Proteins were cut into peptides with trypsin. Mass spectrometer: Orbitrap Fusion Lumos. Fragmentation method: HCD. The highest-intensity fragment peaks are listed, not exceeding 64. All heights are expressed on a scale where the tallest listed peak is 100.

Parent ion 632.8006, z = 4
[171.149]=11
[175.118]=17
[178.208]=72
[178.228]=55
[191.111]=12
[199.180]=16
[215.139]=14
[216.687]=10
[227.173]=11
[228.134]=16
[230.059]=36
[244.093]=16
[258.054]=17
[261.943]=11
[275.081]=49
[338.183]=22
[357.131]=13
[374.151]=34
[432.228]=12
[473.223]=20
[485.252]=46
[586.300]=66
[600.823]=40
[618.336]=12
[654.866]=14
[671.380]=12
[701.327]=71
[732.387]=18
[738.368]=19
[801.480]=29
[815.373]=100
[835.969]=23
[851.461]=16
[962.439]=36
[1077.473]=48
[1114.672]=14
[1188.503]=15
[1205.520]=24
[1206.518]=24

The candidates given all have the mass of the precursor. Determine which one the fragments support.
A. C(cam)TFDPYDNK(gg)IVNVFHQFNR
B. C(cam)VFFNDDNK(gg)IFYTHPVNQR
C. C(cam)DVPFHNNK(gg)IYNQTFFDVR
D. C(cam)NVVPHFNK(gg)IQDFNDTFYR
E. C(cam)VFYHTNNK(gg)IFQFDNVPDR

Option D.

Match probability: 99%
Interpreted peaks:
175.118,y1
338.183,y2
485.252,y3
586.300,y4
701.327,y5
815.373,y6
962.439,y7
1077.473,y8
1205.520,y9
275.081,b2
374.151,b3
473.223,b4
1188.503,y9-NH3
258.054,b2-NH3
244.093,internal-QD
738.368,internal-PHFNK(gg)
1206.518,y9+i